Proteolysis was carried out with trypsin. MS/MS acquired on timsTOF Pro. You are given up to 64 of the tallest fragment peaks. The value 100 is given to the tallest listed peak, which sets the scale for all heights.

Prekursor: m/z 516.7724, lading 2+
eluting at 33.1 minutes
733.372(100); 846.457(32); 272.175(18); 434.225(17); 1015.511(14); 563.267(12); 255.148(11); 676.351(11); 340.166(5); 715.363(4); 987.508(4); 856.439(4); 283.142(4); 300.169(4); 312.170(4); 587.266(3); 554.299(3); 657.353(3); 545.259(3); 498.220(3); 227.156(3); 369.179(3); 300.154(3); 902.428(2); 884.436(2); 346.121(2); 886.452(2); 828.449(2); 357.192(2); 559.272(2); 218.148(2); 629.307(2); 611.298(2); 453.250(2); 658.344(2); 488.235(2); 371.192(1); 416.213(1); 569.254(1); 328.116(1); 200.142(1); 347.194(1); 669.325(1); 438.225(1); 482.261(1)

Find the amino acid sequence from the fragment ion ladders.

The neutral mass is 1031.530 Da for the 2+ precursor at m/z 516.7724.

y ions: C-terminus first, starting mass water plus a proton (19.018):
y2 218.148: +199.130 = tentatively A + K, order unknown
y3 347.194: +129.046 = E
y4 434.225: +87.031 = S
y5 563.267: +129.042 = E
y6 676.351: +113.084 = L/I
y7 733.372: +57.021 = G
y8 846.457: +113.085 = L/I
Beyond the last y ion, up to the whole peptide (MH+): 186.08 = W

Here is the b series, read from the N-terminus and starting from a proton (1.007):
b2 300.169: +299.162 = tentatively L/I + W, order unknown
b3 357.192: +57.023 = G

That gives WLGLESE<gap 199.130>; these steps do not settle the rest. L = Leu or Ile.

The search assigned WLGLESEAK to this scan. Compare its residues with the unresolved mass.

The gap of 199.130 is AK, calculated 199.132.
Peptide mass: 1031.529 Da (calculated).

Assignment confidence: high
Assignments:
- y2, 218.15
- a2, 272.18
- int. GLE, 300.15
- b2, 300.17
- y3, 347.19
- b3, 357.19
- y4-H2O, 416.21
- y4, 434.23
- y5-H2O, 545.26
- y5, 563.27
- y6-H2O, 658.34
- y6, 676.35
- y7-H2O, 715.36
- y7, 733.37
- y8-H2O, 828.45
- y8, 846.46